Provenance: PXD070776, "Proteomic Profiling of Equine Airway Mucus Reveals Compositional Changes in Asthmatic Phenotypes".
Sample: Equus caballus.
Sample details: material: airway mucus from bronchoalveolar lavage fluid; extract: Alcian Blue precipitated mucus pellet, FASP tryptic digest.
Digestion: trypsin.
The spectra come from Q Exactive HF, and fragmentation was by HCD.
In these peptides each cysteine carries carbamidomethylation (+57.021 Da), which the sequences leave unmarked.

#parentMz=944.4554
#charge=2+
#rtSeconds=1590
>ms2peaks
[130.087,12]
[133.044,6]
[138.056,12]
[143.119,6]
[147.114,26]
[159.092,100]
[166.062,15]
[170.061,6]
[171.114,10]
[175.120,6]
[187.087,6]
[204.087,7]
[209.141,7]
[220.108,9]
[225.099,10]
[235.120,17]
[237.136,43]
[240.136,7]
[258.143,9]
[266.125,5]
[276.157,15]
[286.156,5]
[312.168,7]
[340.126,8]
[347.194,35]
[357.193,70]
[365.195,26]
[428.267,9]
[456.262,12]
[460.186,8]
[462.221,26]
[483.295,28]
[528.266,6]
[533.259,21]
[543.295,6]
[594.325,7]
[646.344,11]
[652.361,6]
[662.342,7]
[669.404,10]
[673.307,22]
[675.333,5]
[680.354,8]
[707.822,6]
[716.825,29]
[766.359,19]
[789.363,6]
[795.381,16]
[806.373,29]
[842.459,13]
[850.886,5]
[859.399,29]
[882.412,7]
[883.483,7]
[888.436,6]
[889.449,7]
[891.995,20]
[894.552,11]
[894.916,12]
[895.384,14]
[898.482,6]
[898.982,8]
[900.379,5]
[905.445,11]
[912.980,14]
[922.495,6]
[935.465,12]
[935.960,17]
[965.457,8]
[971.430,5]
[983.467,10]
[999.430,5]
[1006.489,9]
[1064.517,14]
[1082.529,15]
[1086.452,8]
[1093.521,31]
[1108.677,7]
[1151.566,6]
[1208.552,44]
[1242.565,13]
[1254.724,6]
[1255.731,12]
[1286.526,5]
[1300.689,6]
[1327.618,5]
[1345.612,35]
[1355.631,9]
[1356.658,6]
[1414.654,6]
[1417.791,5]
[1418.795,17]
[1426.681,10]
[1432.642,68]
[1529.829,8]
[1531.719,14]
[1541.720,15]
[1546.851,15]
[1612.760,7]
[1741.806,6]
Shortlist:
1) VAWVSHDSTVCLADAEK (firm, 99%)
Formula: C81H126N22O28S
Mass error: +6.9 ppm
Backbone bonds with an ion: 16 of 16
Protein match: Actin related protein 2/3 complex subunit 1B (ARPC1B, A0A5F5PRS7)
Organism: Equus caballus
Order taken from the database: none
Matched peaks: 130.087 is y1-NH3; 133.044 is immonium C(cam); 143.119 is a2; 147.114 is y1; 159.092 is immonium W; 171.114 is b2; 225.099 is internal-SH; 258.143 is y2-H2O; 276.157 is y2; 286.156 is internal-WV; 340.126 is internal-SHD; 347.194 is y3; 357.193 is b3; 428.267 is a4; 456.262 is b4; 460.186 is internal-CLAD; 462.221 is y4; 533.259 is y5; 543.295 is b5; 646.344 is y6; 652.361 is a6; 662.342 is b6-H2O; 673.307 is y12 2+; 680.354 is b6; 707.822 is y13-H2O 2+; 716.825 is y13 2+; 766.359 is y14 2+; 795.381 is b7; 806.373 is y7; 850.886 is y15-NH3 2+; 859.399 is y15 2+; 882.412 is b8; 894.916 is y16 2+; 905.445 is y8; 965.457 is b9-H2O; 983.467 is b9; 1006.489 is y9; 1064.517 is b10-H2O; 1082.529 is b10; 1093.521 is y10; 1208.552 is y11; 1242.565 is b11; 1345.612 is y12; 1426.681 is b13; 1432.642 is y13; 1531.719 is y14; 1541.720 is b14; 1612.760 is b15; 1741.806 is b16